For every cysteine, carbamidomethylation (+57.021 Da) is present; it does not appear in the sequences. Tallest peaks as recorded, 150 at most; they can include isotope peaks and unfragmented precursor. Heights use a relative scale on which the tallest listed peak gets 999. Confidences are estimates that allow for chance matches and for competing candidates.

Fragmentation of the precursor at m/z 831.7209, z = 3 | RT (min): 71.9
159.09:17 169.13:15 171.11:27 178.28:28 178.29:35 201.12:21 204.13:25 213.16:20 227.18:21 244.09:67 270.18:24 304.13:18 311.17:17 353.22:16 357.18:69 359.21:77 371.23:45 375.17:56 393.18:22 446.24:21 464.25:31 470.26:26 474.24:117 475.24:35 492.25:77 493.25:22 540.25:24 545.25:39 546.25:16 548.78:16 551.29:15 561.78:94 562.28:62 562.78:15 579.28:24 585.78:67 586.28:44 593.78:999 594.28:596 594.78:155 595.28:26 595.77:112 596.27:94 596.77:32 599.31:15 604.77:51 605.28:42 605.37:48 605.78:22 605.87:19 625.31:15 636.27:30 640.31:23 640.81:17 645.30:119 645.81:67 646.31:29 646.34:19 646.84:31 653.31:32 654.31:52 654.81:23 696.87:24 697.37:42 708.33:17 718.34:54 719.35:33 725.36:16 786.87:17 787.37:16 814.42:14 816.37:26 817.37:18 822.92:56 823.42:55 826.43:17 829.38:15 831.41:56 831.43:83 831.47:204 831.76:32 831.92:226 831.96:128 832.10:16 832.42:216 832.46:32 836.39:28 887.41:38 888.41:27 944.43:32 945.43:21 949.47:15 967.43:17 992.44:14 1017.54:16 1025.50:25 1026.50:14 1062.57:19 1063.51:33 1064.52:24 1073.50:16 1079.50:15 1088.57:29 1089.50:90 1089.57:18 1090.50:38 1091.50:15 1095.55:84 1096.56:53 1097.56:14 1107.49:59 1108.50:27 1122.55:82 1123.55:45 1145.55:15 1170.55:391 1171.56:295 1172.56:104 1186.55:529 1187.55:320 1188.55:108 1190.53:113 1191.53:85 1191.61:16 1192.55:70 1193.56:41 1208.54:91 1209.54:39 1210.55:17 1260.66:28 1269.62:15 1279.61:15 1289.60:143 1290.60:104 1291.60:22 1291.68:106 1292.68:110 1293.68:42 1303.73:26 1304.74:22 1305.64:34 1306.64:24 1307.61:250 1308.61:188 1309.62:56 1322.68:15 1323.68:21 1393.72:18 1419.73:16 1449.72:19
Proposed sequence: WESHIYAGYTVPPYYDSM[Oxidation]IGK (99%)
PTMs: oxidation on M18
Chemical formula: C117H161N25O34S
Error: +2.0 ppm
Matched intensity: 57%
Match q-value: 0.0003
Source protein: Biotin carboxylase (accC, Q8X9B6)
Measured neutral mass: 2492.141 Da
Order not fixed by the main ion series: W1-I5, Y15-D16, M18-I19, G20-K21
Explained peaks: 159.09 immonium W, 171.11 internal-IG, 201.12 internal-TV, 204.13 y2, 375.17 a3, 393.18 internal-AGYT, 446.24 y4-H2O, 464.25 y4, 545.25 y9^2+, 551.29 y5, 561.78 y10-CH4SO^2+, 562.28 y10-CH4SO^2+ iso1, 562.78 y10-CH4SO^2+ iso2, 593.78 y10^2+, 594.28 y10^2+ iso1, 594.78 y10^2+ iso2, 595.28 y10^2+ iso3, 595.77 b10-H2O^2+, 596.27 b10-H2O^2+ iso1, 596.77 b10-H2O^2+ iso2, 604.77 b10^2+, 605.28 b10^2+ iso1, 605.78 b10^2+ iso2, 625.31 a5, 636.27 internal-PPYYD, 645.30 b11-H2O^2+, 645.81 b11-H2O^2+ iso1, 646.31 b11-H2O^2+ iso2, 653.31 b5, 654.31 b11^2+, 654.81 b11^2+ iso1, 816.37 b6, 817.37 b6 iso1, 829.38 y7, 887.41 b7, 888.41 b7 iso1, 944.43 b8, 945.43 b8 iso1, 992.44 y8, 1025.50 y9-CH4SO, 1026.50 y9-CH4SO iso1, 1079.50 a9, 1089.50 y9, 1090.50 y9 iso1, 1091.50 y9 iso2, 1107.49 b9, 1108.50 b9 iso1, 1122.55 y10-CH4SO, 1123.55 y10-CH4SO iso1, 1186.55 y10, 1187.55 y10 iso1, 1188.55 y10 iso2, 1190.53 b10-H2O, 1191.53 b10-H2O iso1, 1208.54 b10, 1209.54 b10 iso1, 1210.55 b10 iso2, 1279.61 a11, 1289.60 b11-H2O, 1290.60 b11-H2O iso1, 1291.60 b11-H2O iso2, 1307.61 b11, 1308.61 b11 iso1, 1309.62 b11 iso2, 1322.68 y12-CH4SO, 1323.68 y12-CH4SO iso1

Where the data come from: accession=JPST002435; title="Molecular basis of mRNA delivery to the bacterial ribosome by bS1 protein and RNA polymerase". The sample material stems from Escherichia coli. Conditions of this sample: fraction: peptide SEC fraction 10. Enzyme: trypsin. Spectra were recorded on Orbitrap Fusion Lumos using HCD fragmentation.